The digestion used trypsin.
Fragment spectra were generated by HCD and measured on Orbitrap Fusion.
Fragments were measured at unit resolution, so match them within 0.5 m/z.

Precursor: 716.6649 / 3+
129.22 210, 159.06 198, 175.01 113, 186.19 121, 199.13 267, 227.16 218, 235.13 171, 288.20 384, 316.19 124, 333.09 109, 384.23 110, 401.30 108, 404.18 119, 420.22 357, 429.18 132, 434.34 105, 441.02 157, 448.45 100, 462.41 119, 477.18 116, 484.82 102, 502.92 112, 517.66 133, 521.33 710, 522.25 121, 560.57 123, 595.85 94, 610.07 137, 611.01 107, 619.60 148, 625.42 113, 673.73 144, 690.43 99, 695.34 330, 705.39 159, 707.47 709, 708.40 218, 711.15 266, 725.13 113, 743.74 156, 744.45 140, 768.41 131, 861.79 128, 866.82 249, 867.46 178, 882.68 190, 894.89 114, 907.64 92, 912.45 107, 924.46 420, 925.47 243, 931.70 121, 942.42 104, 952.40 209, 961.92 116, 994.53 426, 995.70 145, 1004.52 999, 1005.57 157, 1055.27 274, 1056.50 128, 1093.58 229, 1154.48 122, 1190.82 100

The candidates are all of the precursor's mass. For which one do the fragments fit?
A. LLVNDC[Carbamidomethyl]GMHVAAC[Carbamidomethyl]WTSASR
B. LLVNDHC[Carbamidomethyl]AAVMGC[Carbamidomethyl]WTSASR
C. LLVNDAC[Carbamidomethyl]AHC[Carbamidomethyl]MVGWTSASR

B, i.e. LLVNDHC[Carbamidomethyl]AAVMGC[Carbamidomethyl]WTSASR. b and y ions matched in the spectrum: 8 for A, 14 for B and 8 for C.

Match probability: 99%
Ion assignments: 159.06 is Imm-W, 199.13 is a2, 227.16 is b2, 316.19 is y3-NH3, 333.09 is y3, 420.22 is y4, 434.34 is y7^2+, 462.41 is b8^2+, 521.33 is y5, 522.25 is y5 iso1, 707.47 is y6, 708.40 is y6 iso1, 867.46 is y7, 924.46 is y8, 925.47 is y8 iso1, 994.53 is b9, 995.70 is b9 iso1, 1093.58 is b10, 1154.48 is y10